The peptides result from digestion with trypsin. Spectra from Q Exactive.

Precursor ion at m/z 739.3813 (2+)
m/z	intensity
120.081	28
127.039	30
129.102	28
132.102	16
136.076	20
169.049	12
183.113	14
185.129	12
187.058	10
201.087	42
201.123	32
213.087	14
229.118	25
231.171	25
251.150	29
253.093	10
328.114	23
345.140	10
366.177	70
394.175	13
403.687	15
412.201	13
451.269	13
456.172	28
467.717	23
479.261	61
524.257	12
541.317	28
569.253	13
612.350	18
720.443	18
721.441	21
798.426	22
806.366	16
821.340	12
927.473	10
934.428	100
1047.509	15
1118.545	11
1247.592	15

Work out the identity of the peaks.
132.102 → y1 +L
231.171 → y2 +V
251.150 → b2 +LH
366.177 → b3 +D
479.261 → b4 +I
806.366 → b7 +PDD
403.687 → b7(2+)
934.428 → b8 +Q
467.717 → b8(2+)
1047.509 → b9 +L
524.257 → b9(2+)
1118.545 → b10 +A
1247.592 → b11 +E
451.269 → a4
185.129 → int(LA)
201.087 → int(AE)
201.123 → int(DI-28)
213.087 → int(PD)
229.118 → int(DI)
253.093 → int(HD)
328.114 → int(PDD)
456.172 → int(PDDQ)
569.253 → int(PDDQL)

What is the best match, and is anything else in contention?
1. LHDIPDDQLAEVL - 99%

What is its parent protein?
Adenosine 5'-monophosphoramidase HNT1 (AA0117_g1108, A0A177DXF7, Alternaria alternata), residues 52 to 64.